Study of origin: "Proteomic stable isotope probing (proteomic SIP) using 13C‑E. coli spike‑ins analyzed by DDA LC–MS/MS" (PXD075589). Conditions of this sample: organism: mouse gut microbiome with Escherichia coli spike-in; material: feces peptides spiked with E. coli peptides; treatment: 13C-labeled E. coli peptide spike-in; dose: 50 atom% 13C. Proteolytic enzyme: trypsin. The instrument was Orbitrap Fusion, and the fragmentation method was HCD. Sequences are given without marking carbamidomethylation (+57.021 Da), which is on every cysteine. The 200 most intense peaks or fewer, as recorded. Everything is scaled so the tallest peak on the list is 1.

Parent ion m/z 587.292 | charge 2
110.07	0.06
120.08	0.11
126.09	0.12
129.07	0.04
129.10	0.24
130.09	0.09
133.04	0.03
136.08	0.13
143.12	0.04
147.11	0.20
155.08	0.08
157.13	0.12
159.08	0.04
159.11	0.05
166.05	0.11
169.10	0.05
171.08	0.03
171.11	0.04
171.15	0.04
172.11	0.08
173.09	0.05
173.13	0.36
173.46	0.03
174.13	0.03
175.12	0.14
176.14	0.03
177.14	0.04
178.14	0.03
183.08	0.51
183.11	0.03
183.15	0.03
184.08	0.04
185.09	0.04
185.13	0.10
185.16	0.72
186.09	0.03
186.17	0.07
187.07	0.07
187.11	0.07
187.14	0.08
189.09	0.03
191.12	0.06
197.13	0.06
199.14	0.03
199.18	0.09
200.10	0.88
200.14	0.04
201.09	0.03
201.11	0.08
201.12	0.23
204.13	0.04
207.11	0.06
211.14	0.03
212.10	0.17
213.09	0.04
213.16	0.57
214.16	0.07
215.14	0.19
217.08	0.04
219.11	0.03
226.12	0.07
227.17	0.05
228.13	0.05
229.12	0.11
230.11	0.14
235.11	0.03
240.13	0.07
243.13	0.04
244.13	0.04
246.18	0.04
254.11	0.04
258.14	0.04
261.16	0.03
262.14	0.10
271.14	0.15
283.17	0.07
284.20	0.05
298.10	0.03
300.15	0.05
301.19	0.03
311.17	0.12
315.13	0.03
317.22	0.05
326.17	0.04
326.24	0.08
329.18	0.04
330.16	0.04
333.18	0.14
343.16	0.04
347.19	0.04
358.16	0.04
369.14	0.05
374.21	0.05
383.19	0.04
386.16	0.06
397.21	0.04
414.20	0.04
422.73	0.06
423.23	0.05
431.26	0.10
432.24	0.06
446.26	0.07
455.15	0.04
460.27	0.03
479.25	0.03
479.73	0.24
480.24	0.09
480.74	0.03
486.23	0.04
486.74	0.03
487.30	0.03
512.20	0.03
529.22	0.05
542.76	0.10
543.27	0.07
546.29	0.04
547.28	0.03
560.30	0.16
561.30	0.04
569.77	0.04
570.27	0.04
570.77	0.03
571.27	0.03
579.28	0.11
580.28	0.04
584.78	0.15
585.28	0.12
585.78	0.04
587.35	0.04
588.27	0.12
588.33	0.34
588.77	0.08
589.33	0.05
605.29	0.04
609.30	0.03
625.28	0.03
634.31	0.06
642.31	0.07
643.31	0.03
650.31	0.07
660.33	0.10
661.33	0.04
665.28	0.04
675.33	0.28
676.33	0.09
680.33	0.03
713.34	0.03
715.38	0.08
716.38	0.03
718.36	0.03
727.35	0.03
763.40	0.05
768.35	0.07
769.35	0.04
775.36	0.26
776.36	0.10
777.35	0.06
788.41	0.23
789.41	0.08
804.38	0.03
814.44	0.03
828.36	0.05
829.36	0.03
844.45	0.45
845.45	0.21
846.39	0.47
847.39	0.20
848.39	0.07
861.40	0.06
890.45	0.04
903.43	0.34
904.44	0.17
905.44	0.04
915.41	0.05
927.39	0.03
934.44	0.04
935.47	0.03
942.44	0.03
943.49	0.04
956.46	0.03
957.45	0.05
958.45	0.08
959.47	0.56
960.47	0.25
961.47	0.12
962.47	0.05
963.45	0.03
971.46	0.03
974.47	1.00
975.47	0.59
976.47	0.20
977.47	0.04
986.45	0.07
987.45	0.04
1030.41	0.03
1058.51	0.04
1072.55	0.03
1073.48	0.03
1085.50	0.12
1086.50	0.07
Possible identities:
1. AQADIDNLADK: 99%
Formula: C48H80N14O20
Calculated monoisotopic mass: 1172.5673 Da
Matched intensity: 34%
Bond coverage: 9 of 10
Neutral mass: 1172.569 Da
Order not fixed by the main ion series: A1-Q2
Matched peaks: 129.10 [y(1)-H2O+] | 130.09 [y(1)-NH3+] | 147.11 [y(1)+] | 172.11 [a(2)+] | 183.08 [b(2)-NH3+] | 184.08 [b(2)-NH3+ iso1] | 200.10 [b(2)+] | 201.11 [b(2)+ iso1] | 244.13 [y(2)-H2O+] | 254.11 [b(3)-NH3+] | 262.14 [y(2)+] | 271.14 [b(3)+] | 300.15 [ADI internal] | 315.13 [QAD internal] | 333.18 [y(3)+] | 343.16 [IDN internal] | 369.14 [b(4)-NH3+] | 386.16 [b(4)+] | 414.20 [DNLA internal] | 446.26 [y(4)+] | 542.76 [y(10)-H2O++] | 543.27 [y(10)-H2O++ iso1] | 560.30 [y(5)+] | 561.30 [y(5)+ iso1] | 675.33 [y(6)+] | 676.33 [y(6)+ iso1] | 788.41 [y(7)+] | 789.41 [y(7)+ iso1] | 903.43 [y(8)+] | 904.44 [y(8)+ iso1] | 905.44 [y(8)+ iso2] | 956.46 [y(9)-H2O+] | 957.45 [y(9)-NH3+] | 974.47 [y(9)+] | 975.47 [y(9)+ iso1] | 976.47 [y(9)+ iso2] | 977.47 [y(9)+ iso3] | 1085.50 [y(10)-NH3+] | 1086.50 [y(10)-NH3+ iso1]